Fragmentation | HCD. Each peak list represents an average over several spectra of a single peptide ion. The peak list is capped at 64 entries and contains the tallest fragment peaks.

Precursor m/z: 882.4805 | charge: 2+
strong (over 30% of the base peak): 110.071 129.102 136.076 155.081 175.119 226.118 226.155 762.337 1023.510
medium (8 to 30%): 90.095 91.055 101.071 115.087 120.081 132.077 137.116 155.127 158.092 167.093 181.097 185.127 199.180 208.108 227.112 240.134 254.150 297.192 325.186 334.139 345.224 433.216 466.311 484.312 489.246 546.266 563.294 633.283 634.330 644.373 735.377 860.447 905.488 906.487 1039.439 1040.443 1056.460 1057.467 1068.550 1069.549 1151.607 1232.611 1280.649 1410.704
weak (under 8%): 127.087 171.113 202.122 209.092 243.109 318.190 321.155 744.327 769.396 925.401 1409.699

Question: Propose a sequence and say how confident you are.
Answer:
  LIKEEKYSEALDVAR 99%

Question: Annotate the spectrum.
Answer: 136.076 = Y immonium | 175.119 = y1 | 1023.510 = y9 | 345.224 = y3 | 860.447 = y8 | 199.180 = a2 | 1151.607 = y10 | 1280.649 = y11 | 484.312 = b4 | 158.092 = y1-NH3 | 644.373 = y6 | 1410.704 = y12 isotope | 1409.699 = y12 | 769.396 = y13++